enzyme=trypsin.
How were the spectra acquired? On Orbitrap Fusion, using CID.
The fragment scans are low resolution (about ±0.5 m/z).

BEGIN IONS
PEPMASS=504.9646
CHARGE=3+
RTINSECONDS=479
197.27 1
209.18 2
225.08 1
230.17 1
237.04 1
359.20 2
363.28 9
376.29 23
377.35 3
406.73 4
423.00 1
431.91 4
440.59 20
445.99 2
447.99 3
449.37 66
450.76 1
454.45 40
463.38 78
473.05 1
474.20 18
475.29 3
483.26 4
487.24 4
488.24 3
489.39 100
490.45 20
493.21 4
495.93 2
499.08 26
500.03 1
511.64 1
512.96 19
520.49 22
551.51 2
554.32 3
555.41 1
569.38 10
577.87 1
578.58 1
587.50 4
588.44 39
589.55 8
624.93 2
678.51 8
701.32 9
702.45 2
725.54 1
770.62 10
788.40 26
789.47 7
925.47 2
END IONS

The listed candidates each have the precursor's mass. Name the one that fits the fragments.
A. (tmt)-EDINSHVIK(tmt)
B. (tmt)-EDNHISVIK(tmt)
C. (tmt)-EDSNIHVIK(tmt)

(tmt)-EDINSHVIK(tmt), listed as A.

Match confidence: 0.99
Peak identities:
  363.28 y4++
  376.29 y1+
  377.35 y1+ isotope
  406.73 y5++
  454.45 b6-H2O++
  463.38 b6++
  474.20 b2+
  475.29 b2+ isotope
  489.39 y2+
  490.45 y2+ isotope
  499.08 prec-H2O+++
  512.96 b7++
  520.49 y7++
  587.50 b3+
  588.44 y3+
  589.55 y3+ isotope
  701.32 b4+
  702.45 b4+ isotope
  725.54 y4+
  788.40 b5+
  789.47 b5+ isotope
  925.47 b6+